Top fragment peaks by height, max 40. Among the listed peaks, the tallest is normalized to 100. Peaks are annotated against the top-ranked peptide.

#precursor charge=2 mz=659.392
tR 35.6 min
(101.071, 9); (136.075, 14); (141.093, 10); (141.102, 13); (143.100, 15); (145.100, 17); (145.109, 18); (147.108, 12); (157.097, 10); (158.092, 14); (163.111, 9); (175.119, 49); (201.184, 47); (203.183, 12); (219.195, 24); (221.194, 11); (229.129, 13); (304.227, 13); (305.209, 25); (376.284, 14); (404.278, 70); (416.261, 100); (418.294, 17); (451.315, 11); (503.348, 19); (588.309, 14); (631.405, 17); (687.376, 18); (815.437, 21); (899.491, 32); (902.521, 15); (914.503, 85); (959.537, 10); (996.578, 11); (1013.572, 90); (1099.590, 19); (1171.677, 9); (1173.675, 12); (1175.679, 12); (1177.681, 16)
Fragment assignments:
* 175.119 = y1
* 416.261 = y4
* 588.309 = y6
* 687.376 = y7
* 815.437 = y8
* 914.503 = y9
* 404.278 = b1
* 503.348 = b2
* 631.405 = b3
* 902.521 = b6
* 959.537 = b7
* 158.092 = y1-NH3
* 229.129 = y2-NH3
* 376.284 = a1
* 157.097 = internal VG
* 101.071 = imm Q
Putative peptide: [+304.2054]-VVQVGDGIAR
Probability correct: 0.99
Alternative assignments: none found
Molecular formula: C50[13C]7H100N17[15N]O17; Backbone bonds with an ion: 7 of 9; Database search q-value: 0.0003

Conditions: The sample material stems from Triticum aestivum. Recorded for this sample: strain: near-isogenic line pair qDSI.4B.1-8; material: flag leaf; time: 7 days after anthesis; fraction: 8. Peptides were produced with trypsin as the protease. The spectra were recorded on Q Exactive HF.